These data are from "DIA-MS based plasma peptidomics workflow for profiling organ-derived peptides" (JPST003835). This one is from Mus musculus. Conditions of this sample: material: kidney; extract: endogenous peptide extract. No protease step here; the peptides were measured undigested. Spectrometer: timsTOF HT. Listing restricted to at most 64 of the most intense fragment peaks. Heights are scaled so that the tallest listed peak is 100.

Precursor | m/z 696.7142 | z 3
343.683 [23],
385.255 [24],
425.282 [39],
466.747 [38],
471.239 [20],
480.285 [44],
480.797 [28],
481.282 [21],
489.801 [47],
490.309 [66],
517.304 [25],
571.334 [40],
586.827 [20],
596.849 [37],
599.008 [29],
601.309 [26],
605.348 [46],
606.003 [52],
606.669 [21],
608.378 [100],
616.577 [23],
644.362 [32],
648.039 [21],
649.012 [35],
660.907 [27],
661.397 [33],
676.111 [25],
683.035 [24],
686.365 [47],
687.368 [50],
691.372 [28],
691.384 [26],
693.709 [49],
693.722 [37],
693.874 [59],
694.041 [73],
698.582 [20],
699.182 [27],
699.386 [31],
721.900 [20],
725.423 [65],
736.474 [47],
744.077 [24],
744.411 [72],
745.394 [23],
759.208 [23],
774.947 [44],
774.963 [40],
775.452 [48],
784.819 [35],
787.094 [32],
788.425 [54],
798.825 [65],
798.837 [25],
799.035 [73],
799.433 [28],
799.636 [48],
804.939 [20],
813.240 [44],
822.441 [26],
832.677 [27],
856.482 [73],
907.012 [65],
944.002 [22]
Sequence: M[Oxidation]KTYVEKVDELKKKYGI (high)
Mods: oxidation on M1
Chemical formula: C95H158N22O28S
Theoretical neutral mass: 2087.1337 Da
Mass error: -6.2 ppm
Protein match: Acyl-CoA-binding protein (Dbi, P31786)
Protein positions: 71-87
Taxon: Mus musculus
Order not fixed by the main ion series: M1-K2, V8-D9, K14-I17
Fragment annotation: 480.285 [y4], 608.378 [y5], 736.474 [y6], 425.282 [y7^2], 489.801 [y8^2], 596.849 [y10^2], 660.907 [y11^2], 725.423 [y12^2], 774.947 [y13^2], 856.482 [y14^2], 907.012 [y15^2], 804.939 [b13^2], 480.797 [y8-H2O^2], 481.282 [y8-NH3^2], 775.452 [y13^2 isotope]